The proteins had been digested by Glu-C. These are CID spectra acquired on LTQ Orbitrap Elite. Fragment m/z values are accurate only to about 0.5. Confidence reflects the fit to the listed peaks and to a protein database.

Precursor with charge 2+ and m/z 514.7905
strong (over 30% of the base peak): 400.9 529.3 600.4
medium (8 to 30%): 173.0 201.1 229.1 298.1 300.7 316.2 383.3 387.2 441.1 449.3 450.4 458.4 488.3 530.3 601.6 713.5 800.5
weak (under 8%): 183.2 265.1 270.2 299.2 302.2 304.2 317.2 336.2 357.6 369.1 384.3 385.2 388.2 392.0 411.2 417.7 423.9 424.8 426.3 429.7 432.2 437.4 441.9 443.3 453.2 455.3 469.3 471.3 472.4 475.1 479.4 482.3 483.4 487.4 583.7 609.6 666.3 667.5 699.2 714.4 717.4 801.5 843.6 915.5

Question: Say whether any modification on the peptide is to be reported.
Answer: No, nothing to report.

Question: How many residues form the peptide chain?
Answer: Its length is 9 residues.

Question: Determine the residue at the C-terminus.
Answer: Residue: glutamate (E).

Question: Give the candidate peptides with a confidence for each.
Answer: IDSIAPKRE
Probability: 0.99

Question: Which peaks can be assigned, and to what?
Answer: a2 = 201.1, b2 = 229.1, y4²⁺ = 265.1, b3-H2O = 298.1, y5²⁺ = 300.7, y2 = 304.2, b3 = 316.2, y7²⁺ = 400.9, b4-H2O = 411.2, y3 = 432.2, y8-H2O²⁺ = 449.3, y8²⁺ = 458.4, b5-H2O = 482.3, y4 = 529.3, y4 isotope = 530.3, y5 = 600.4, y5 isotope = 601.6, y6 = 713.5, y6 isotope = 714.4, y7 = 800.5, y7 isotope = 801.5, y8 = 915.5

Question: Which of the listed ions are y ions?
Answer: y2, y3, y4, y5, y6, y7 and y8.